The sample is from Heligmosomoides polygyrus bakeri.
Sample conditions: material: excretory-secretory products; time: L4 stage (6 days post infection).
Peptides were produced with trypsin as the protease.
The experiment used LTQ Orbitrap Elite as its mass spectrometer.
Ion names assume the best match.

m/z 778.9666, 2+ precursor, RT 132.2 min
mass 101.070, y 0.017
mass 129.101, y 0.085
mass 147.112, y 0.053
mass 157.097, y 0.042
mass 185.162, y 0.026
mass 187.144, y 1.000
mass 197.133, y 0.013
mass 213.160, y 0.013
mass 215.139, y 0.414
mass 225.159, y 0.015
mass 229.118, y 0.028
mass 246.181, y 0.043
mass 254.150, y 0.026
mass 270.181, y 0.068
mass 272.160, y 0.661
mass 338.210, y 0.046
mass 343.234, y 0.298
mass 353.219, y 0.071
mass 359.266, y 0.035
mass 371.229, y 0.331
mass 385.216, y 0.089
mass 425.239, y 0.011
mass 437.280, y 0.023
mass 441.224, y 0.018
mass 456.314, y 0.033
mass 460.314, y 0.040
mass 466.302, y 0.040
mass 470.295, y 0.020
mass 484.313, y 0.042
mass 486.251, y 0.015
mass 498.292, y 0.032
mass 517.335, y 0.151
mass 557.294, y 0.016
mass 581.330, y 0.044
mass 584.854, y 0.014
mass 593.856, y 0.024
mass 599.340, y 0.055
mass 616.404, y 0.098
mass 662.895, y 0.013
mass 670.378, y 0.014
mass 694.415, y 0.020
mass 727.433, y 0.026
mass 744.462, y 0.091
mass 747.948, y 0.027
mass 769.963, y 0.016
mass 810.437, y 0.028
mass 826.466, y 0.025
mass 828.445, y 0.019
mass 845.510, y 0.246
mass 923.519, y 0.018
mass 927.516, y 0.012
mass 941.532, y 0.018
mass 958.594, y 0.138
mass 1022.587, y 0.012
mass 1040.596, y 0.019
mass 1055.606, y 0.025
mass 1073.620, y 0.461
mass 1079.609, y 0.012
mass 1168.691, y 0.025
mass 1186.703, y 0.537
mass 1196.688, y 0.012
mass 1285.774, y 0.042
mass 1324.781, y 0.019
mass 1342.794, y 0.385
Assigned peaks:
* 147.112 = y1
* 246.181 = y2
* 359.266 = y3
* 460.314 = y4
* 517.335 = y5
* 616.404 = y6
* 744.462 = y7
* 845.510 = y8
* 958.594 = y9
* 1073.620 = y10
* 1186.703 = y11
* 593.856 = y11^2+
* 1285.774 = y12
* 1342.794 = y13
* 215.139 = b2
* 272.160 = b3
* 371.229 = b4
* 484.313 = b5
* 599.340 = b6
* 941.532 = b9
* 1040.596 = b10
* 129.101 = y1-H2O
* 727.433 = y7-NH3
* 1055.606 = y10-H2O
* 1168.691 = y11-H2O
* 584.854 = y11-H2O^2+
* 1324.781 = y13-H2O
* 662.895 = y13-H2O^2+
* 254.150 = b3-H2O
* 353.219 = b4-H2O
* 466.302 = b5-H2O
* 581.330 = b6-H2O
* 694.415 = b7-H2O
* 923.519 = b9-H2O
* 1022.587 = b10-H2O
* 1079.609 = b11-H2O
* 187.144 = a2
* 343.234 = a4
* 769.963 = p-H2O^2+
* 157.097 = internal GV
* 213.160 = internal VI
* 229.118 = internal ID
* 270.181 = internal IGV
* 101.070 = imm(Q)
Assignment: TIGVIDLTQVGTLVK
Match confidence: secure
Mods: none | Calculated mass: 1555.9185 Da | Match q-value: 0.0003 | Protein's organism: Heligmosomoides polygyrus